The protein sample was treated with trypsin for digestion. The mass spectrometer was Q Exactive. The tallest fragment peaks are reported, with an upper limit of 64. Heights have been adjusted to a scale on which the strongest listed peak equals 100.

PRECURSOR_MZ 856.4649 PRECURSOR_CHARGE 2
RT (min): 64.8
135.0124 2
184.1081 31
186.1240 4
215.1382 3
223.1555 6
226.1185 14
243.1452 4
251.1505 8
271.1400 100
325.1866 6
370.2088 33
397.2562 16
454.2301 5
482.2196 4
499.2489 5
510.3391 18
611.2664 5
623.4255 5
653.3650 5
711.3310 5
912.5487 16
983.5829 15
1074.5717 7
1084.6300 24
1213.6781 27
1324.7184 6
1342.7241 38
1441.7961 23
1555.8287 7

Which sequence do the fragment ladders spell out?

For the precursor at m/z 856.4649 in charge state 2+, the neutral mass is 1710.915 Da.

The y ions, taken from the C-terminus, build up from water plus a proton (19.018):
y ion 397.2562: +378.2384 = an unassigned stretch
y ion 510.3391: +113.0829 = L/I
y ion 623.4255: +113.0864 = L/I
y ion 912.5487: +289.1232 = an unassigned stretch
y ion 983.5829: +71.0342 = A
y ion 1084.6300: +101.0471 = T
y ion 1213.6781: +129.0481 = E
y ion 1342.7241: +129.0460 = E
y ion 1441.7961: +99.0720 = V
y ion 1555.8287: +114.0326 = N
What remains between the final y ion and the whole peptide (MH+)? 156.09 = V with the terminal +57.02

b series read N-terminus first; origin at a proton (1.007):
b2 271.1400: +270.1327 = a gap consistent with N + R
b3 370.2088: +99.0688 = V
b4 499.2489: +129.0401 = E

Reading, N- to C-terminus: [+57.0215]-VNVEETA<289.1232>LL<378.2384> (unresolved stretches are given as masses). Mass does not tell L from I, so L stands for either.

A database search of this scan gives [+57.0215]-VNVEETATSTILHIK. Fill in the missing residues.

289.1232 = TST (calculated 289.127)
378.2384 = HIK (calculated 378.238)
Its calculated mass is 1710.915 Da, and the precursor gives 1710.915.

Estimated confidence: high, 85%
Matched peaks: 215.14 [TI internal]; 223.16 [LH-CO internal]; 243.15 [a2]; 251.15 [LH internal]; 271.14 [b2]; 370.21 [b3]; 397.26 [y3]; 482.22 [b4-NH3]; 499.25 [b4]; 510.34 [y4]; 611.27 [b5-NH3]; 623.43 [y5]; 711.33 [b6-H2O]; 912.55 [y8]; 983.58 [y9]; 1084.63 [y10]; 1213.68 [y11]; 1324.72 [y12-H2O]; 1342.72 [y12]; 1441.80 [y13]; 1555.83 [y14]